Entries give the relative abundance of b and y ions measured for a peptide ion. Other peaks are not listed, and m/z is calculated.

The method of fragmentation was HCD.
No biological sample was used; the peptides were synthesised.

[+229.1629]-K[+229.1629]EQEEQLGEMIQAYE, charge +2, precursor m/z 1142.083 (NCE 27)
148.0604/2 "y1"; 311.1237/6 "y2"; 382.1609/2 "y3"; 510.2195/11 "y4"; 587.4281/3 "b1"; 623.3035/3 "y5"; 672.3822/8 "b7(2+)"; 700.8929/5 "b8(2+)";
716.4707/3 "b2"; 754.3440/2 "y6"; 765.4142/38 "b9(2+)"; 830.9344/64 "b10(2+)"; 844.5293/1 "b3"; 887.4765/75 "b11(2+)"; 940.4081/2 "y8"; 951.5058/100 "b12(2+)";
973.5718/6 "b4"; 987.0244/98 "b13(2+)"; 1053.4921/2 "y9"; 1068.5560/32 "b14(2+)"; 1102.6145/5 "b5"; 1230.6731/7 "b6"; 1343.7571/9 "b7"; 1400.7786/2 "b8";
1529.8212/6 "b9"; 1660.8617/3 "b10"; 1773.9457/3 "b11"

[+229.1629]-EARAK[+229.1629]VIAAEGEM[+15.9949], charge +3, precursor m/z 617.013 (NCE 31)
166.0532/100 "y1"; 293.6791/2 "b3(2+)"; 295.0958/7 "y2"; 352.1173/12 "y3"; 359.2128/16 "b1"; 481.1599/2 "y4"; 507.8267/4 "b5(2+)"; 557.3608/7 "b6(2+)";
586.3510/2 "b3"; 613.9029/14 "b7(2+)"; 649.4214/25 "b8(2+)"; 684.9400/32 "b9(2+)"; 745.9136/12 "y12(2+)"; 749.4613/61 "b10(2+)"; 777.9720/44 "b11(2+)"; 842.4933/100 "b12(2+)"

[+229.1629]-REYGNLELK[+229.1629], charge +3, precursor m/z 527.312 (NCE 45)
193.6393/18 "b1(2+)"; 258.1606/15 "b2(2+)"; 339.6923/5 "b3(2+)"; 368.2030/12 "b4(2+)"; 376.2757/100 "y1"; 386.2713/12 "b1"; 425.2245/61 "b5(2+)"; 481.7665/10 "b6(2+)";
489.3598/88 "y2"; 515.3139/6 "b2"; 546.2878/31 "b7(2+)"; 602.8298/2 "b8(2+)"; 618.4024/39 "y3"; 678.3773/4 "b3"; 731.4865/9 "y4"; 735.3987/13 "b4";
845.5294/2 "y5"; 849.4417/51 "b5"; 902.5508/3 "y6"; 962.5257/8 "b6"; 1091.5682/18 "b7"; 1194.6567/2 "y8"; 1204.6523/2 "b8"

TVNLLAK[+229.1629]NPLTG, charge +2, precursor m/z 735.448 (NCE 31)
177.0870/8 "y2"; 201.1234/29 "b2"; 315.1663/54 "b3"; 387.2238/39 "y4"; 428.2504/32 "b4"; 485.3184/6 "b7(2+)"; 501.2667/13 "y5"; 521.8265/4 "y8(2+)";
541.3344/10 "b5"; 542.3398/5 "b8(2+)"; 590.8662/11 "b9(2+)"; 647.4082/11 "b10(2+)"; 858.5247/57 "y6"; 929.5618/100 "y7"; 969.6295/44 "b7"; 1042.6458/71 "y8";
1083.6724/55 "b8"; 1155.7299/13 "y9"; 1269.7728/20 "y10"

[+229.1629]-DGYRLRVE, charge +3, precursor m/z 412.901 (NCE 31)
148.0604/14 "y1"; 247.1288/7 "y2"; 258.6606/1 "y4(2+)"; 336.7112/1 "y5(2+)"; 345.1971/47 "b1"; 361.1952/24 "b4(2+)"; 402.2186/43 "b2"; 403.2299/19 "y3";
417.7372/5 "b5(2+)"; 418.2429/6 "y6(2+)"; 446.7536/100 "y7(2+)"; 516.3140/40 "y4"; 545.3220/1 "b7(2+)"; 565.2819/19 "b3"; 834.4671/1 "b5"; 835.4785/1 "y6"

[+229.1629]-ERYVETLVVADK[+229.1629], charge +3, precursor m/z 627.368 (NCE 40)
258.1606/15 "b2(2+)"; 339.6923/6 "b3(2+)"; 359.2128/4 "b1"; 376.2757/96 "y1"; 389.2265/5 "b4(2+)"; 453.7478/40 "b5(2+)"; 491.3027/45 "y2"; 504.2716/64 "b6(2+)";
515.3139/6 "b2"; 560.8137/66 "b7(2+)"; 562.3398/100 "y3"; 610.3478/33 "b8(2+)"; 659.8820/7 "b9(2+)"; 661.4082/65 "y4"; 678.3773/2 "b3"; 695.4006/2 "b10(2+)";
752.9141/4 "b11(2+)"; 760.4766/26 "y5"; 777.4457/3 "b4"; 873.5607/4 "y6"; 906.4882/19 "b5"; 974.6083/4 "y7"; 1007.5359/25 "b6"; 1120.6200/31 "b7";
1219.6884/15 "b8"; 1318.7568/2 "b9"; 1504.8209/3 "b11"

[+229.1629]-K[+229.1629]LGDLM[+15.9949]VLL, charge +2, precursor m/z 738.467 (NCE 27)
245.1860/3 "y2"; 436.7839/21 "b4(2+)"; 493.3260/6 "b5(2+)"; 566.8436/30 "b6(2+)"; 616.3779/79 "b7(2+)"; 672.9199/100 "b8(2+)"; 872.5605/6 "b4"

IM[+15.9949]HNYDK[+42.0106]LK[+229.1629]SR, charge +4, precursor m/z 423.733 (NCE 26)
175.1190/5 "y1"; 256.6179/5 "b4(2+)"; 262.1510/6 "y2"; 301.5377/3 "y5(3+)"; 310.2081/20 "y3(2+)"; 338.1496/5 "b5(2+)"; 339.8800/3 "y6(3+)"; 366.7501/40 "y4(2+)";
394.2344/6 "y7(3+)"; 395.6631/11 "b6(2+)"; 398.1856/7 "b3"; 451.8029/58 "y5(2+)"; 477.9351/20 "y9(3+)"; 509.3163/67 "y6(2+)"; 512.2286/7 "b4"; 526.9468/100 "y10(3+)";
590.8480/21 "y7(2+)"; 647.8694/20 "y8(2+)"; 716.3989/2 "y9(2+)"; 790.3188/4 "b6"

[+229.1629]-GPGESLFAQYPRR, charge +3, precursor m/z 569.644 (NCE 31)
175.1190/4 "y1"; 428.2728/2 "y3"; 569.3118/3 "y9(2+)"; 570.3085/100 "b4"; 657.3405/4 "b5"; 710.8702/2 "y12(2+)"; 766.9066/3 "b12(2+)"; 770.4246/5 "b6";
790.4318/1 "y6"; 917.4930/1 "b7"; 988.5301/1 "b8"

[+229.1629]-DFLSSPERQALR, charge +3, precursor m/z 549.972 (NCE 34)
175.1190/100 "y1"; 288.2030/7 "y2"; 322.2036/50 "y5(2+)"; 345.1971/32 "b1"; 359.2401/11 "y3"; 435.2512/13 "y7(2+)"; 478.7672/8 "y8(2+)"; 487.2987/22 "y4";
492.2656/51 "b2"; 578.8253/11 "y10(2+)"; 581.3087/19 "b8(2+)"; 605.3496/37 "b3"; 643.3998/2 "y5"; 645.3380/10 "b9(2+)"; 652.3595/64 "y11(2+)"; 680.8566/58 "b10(2+)";
692.3817/32 "b4"; 737.3986/69 "b11(2+)"; 779.4137/27 "b5"; 1005.5090/6 "b7"

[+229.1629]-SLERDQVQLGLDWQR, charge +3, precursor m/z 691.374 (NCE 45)
175.1190/99 "y1"; 303.1775/12 "y2"; 317.2022/28 "b1"; 358.2186/7 "b4(2+)"; 415.7321/30 "b5(2+)"; 430.2863/32 "b2"; 479.7614/18 "b6(2+)"; 489.2568/100 "y3";
529.2956/14 "b7(2+)"; 559.3289/43 "b3"; 593.3249/40 "b8(2+)"; 604.2838/9 "y4"; 649.8669/6 "b9(2+)"; 678.3777/28 "b10(2+)"; 715.4300/3 "b4"; 717.3679/6 "y5";
734.9197/3 "b11(2+)"; 774.3893/28 "y6"; 792.4332/19 "b12(2+)"; 830.4570/20 "b5"; 887.4734/19 "y7"; 949.5021/2 "b14(2+)"; 958.5155/8 "b6"; 1015.5320/11 "y8";
1057.5840/6 "b7"; 1114.6003/8 "y9"; 1185.6425/4 "b8"; 1242.6589/5 "y10"; 1355.7480/6 "b10"; 1583.8590/3 "b12"

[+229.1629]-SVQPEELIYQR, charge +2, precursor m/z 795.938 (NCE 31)
175.1190/33 "y1"; 303.1775/5 "y2"; 317.2022/44 "b1"; 416.2707/49 "b2"; 466.2408/12 "y3"; 524.2771/2 "y8(2+)"; 544.3292/100 "b3"; 579.3250/7 "y4";
641.3820/1 "b4"; 692.4090/20 "y5"; 770.4246/14 "b5"; 821.4516/13 "y6"; 899.4672/26 "b6"; 950.4942/3 "y7"; 1012.5513/21 "b7"; 1047.5470/48 "y8";
1125.6353/16 "b8"; 1175.6055/14 "y9"; 1274.6740/12 "y10"; 1288.6986/6 "b9"; 1416.7572/6 "b10"

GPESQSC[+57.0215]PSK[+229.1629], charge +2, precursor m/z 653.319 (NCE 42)
155.0815/27 "b2"; 284.1241/14 "b3"; 371.1561/4 "b4"; 376.2757/26 "y1"; 463.3078/15 "y2"; 560.3605/100 "y3"; 720.3912/22 "y4"; 807.4232/31 "y5";
935.4818/4 "y6"; 1022.5138/7 "y7"; 1151.5564/2 "y8"

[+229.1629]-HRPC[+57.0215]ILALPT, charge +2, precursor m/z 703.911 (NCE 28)
217.1183/53 "y2"; 330.2024/5 "y3"; 367.2291/1 "b1"; 447.2525/2 "b5(2+)"; 503.7945/7 "b6(2+)"; 523.3303/2 "b2"; 539.3131/39 "b7(2+)"; 595.8551/100 "b8(2+)";
644.3815/7 "b9(2+)"; 1006.5818/2 "b6"; 1077.6189/7 "b7"; 1190.7030/27 "b8"